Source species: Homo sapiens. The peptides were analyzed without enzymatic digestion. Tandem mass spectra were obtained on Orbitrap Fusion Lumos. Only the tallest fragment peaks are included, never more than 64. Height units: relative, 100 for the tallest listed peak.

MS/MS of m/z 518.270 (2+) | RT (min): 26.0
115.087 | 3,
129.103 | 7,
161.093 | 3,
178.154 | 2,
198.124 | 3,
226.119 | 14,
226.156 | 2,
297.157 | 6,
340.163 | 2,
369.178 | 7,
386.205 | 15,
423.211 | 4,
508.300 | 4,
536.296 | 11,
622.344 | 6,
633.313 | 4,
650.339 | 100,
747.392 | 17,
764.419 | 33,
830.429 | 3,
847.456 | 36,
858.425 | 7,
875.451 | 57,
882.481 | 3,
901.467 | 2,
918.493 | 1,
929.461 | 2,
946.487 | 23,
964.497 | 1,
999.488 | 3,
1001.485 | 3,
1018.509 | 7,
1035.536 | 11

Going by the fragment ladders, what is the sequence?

The precursor m/z of 518.270 at charge 2+ translates to a neutral mass of 1034.525 Da.

From the N-terminus, the b series, with one proton (1.007) as its origin:
b? 423.211: +422.204 = an unread stretch
b? 536.296: +113.085 = L/I
b? 650.339: +114.043 = N
b? 747.392: +97.053 = P
b? 875.451: +128.059 = Q
b? 946.487: +71.036 = A
Delta mass, final b ion to full peptide (MH+ minus water): 71.04 = A

So far the sequence reads [422.204 Da]LNPQAA, with masses in place of the unread parts. I and L are not distinguished.

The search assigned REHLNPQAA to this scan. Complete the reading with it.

422.204: REH, 422.203 by calculation
Peptide mass: 1034.526 Da (calculated).

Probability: 0.99
Peak assignments:
161.093,y2
198.124,int(PQ-CO)
226.119,int(PQ)
297.157,int(PQA)
340.163,int(NPQ)
369.178,y4-NH3
386.205,y4
423.211,b3
508.300,a4
536.296,b4
622.344,a5
633.313,b5-NH3
650.339,b5
747.392,b6
847.456,a7
858.425,b7-NH3
875.451,b7
918.493,a8
929.461,b8-NH3
946.487,b8
1035.536,parent